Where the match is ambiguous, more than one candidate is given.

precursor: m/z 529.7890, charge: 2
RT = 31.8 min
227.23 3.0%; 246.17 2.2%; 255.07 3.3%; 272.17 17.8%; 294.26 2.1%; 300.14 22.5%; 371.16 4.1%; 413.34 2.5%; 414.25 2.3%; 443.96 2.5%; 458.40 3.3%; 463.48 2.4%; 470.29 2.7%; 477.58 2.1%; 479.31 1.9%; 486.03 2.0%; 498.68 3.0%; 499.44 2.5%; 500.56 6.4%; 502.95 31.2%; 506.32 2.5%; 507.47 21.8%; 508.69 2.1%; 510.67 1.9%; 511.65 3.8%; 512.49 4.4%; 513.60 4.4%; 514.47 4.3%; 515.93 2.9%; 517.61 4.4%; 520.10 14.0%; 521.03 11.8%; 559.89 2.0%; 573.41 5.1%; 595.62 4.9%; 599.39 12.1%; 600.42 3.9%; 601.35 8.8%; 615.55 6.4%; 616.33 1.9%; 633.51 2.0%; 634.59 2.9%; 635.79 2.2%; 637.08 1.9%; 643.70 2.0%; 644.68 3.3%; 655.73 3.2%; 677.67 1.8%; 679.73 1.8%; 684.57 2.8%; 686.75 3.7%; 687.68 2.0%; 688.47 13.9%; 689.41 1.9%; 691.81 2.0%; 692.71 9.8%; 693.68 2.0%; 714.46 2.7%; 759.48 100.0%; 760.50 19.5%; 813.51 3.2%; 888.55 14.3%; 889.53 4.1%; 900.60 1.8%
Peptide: (cam)-LEADDIVVK, probability 80%; alternatively LE(cam)ADDIVVK, probability 5%
Positional isomers that this scan does not fully resolve.
Species: Bacillus subtilis
Peak annotations, taking the likeliest candidate: y7 at 759.48 | b2 at 300.14 | y7 isotope at 760.50 | a2 at 272.17 | y8 at 888.55 | y6 at 688.47 | b5 at 601.35 | y5 at 573.41 | b3 at 371.16 | y8 isotope at 889.53 | y4 at 458.40 | b7 at 813.51 | b6 at 714.46 | y2 at 246.17 | y6 isotope at 689.41

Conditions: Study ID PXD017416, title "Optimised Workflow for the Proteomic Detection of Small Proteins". The sample was obtained from Bacillus subtilis subsp. subtilis str. 168. Digestion: trypsin. Fragmentation: CID. Fragments were measured at unit resolution, so match them within 0.5 m/z.